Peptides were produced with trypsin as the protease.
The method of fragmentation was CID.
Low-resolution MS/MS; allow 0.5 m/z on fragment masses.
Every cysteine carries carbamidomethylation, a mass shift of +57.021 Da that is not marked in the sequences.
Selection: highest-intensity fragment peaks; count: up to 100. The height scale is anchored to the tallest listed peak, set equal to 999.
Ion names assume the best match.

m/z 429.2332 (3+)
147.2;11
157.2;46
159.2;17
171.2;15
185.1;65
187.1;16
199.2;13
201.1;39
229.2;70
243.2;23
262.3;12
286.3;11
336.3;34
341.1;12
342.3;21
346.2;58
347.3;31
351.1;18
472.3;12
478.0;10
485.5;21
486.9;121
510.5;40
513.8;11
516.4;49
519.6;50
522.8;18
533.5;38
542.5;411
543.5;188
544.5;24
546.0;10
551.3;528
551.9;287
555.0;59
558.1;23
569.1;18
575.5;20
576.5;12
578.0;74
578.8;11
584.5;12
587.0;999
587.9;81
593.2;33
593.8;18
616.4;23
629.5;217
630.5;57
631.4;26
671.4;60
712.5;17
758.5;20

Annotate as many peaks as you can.
* 587.0 = y10 2+
* 551.3 = y9 2+
* 542.5 = y9-H2O 2+
* 486.9 = y8 2+
* 185.1 = b2
* 157.2 = a2
* 243.2 = y2-NH3
* 342.3 = y3-NH3
* 575.5 = y5

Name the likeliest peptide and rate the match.
IAEIM(ox)HTDVLK, very strong, 99%

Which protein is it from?
Magnesium transporter MgtE (B9G79_06530, A0A1Z3N725, Bdellovibrio bacteriovorus), residues 184 to 194.